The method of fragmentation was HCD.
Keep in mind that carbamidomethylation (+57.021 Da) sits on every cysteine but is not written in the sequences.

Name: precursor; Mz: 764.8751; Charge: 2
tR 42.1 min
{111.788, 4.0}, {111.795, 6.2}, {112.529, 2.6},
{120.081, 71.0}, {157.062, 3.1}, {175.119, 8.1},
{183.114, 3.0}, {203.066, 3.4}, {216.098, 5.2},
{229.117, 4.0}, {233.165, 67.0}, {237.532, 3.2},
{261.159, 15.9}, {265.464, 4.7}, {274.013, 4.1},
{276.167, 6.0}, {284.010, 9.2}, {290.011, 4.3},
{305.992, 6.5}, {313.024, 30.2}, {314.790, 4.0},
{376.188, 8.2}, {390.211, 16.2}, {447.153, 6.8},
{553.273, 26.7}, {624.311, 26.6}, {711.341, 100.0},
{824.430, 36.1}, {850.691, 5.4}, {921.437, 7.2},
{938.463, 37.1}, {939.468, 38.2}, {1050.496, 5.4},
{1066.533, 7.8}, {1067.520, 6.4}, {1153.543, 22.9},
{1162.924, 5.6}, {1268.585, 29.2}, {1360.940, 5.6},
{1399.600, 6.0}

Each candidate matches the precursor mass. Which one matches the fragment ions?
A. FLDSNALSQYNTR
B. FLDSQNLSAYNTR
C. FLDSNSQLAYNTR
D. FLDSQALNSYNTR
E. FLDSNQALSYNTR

Answer: B
Ion matches (b and y): 9 for A, 13 for B, 10 for C, 10 for D and 10 for E.

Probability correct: 99%
Fragment matches:
mz,ion
120.08,F immonium
175.12,y1
203.07,internal-DS
216.10,internal-SQ
229.12,internal-LD
233.17,a2
261.16,b2
276.17,y2
376.19,b3
390.21,y3
553.27,y4
624.31,y5
711.34,y6
824.43,y7
921.44,y8-NH3
938.46,y8
939.47,y8 M+1
1066.53,y9
1153.54,y10
1268.59,y11